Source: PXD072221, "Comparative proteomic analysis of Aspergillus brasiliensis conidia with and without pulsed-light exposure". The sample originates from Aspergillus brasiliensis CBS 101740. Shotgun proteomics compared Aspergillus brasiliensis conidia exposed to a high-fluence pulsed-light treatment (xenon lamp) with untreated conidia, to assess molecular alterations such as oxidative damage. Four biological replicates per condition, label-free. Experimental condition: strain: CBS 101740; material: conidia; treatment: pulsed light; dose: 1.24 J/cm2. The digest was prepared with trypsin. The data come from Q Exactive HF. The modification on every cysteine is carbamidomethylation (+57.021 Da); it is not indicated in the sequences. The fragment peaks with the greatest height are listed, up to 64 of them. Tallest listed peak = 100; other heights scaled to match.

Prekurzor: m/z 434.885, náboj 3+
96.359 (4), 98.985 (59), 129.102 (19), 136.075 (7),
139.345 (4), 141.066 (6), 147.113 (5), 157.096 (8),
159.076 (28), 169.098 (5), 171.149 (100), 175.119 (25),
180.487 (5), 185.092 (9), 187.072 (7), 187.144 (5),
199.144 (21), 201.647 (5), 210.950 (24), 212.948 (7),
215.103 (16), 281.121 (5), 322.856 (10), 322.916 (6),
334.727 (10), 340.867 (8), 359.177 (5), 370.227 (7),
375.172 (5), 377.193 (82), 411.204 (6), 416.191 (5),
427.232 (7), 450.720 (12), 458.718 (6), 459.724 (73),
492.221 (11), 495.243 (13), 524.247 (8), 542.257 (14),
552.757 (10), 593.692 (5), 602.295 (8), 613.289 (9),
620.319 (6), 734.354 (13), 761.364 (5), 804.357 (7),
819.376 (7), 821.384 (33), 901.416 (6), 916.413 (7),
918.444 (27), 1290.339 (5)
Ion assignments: 171.15 -> a2 | 377.19 -> y2 | 459.72 -> y7(2+) | 821.38 -> y6 | 159.08 -> int. DA-CO | 918.44 -> y7 | 175.12 -> y1 | 199.14 -> b2 | 215.10 -> int. VD | 542.26 -> int. PSNKD | 495.24 -> y8(2+) | 734.35 -> y5 | 450.72 -> y7-H2O(2+) | 492.22 -> y3 | 552.76 -> y9(2+) | 185.09 -> int. PS | 157.10 -> int. PS-CO | 602.30 -> y10(2+) | 804.36 -> y6-NH3 | 187.07 -> int. DA | 427.23 -> int. PSNK | 411.20 -> y6(2+) | 901.42 -> y7-NH3 | 620.32 -> y4 | 169.10 -> int. AP
Peptide matches:
1. VVDAPSNKDW[Oxidation]R - very likely
Chemical formula: C56H87N17O19; Theoretical neutral mass: 1301.6364 Da; Intensity explained: 67%; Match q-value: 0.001; Protein's organism: Aspergillus brasiliensis; Measured neutral mass: 1301.633 Da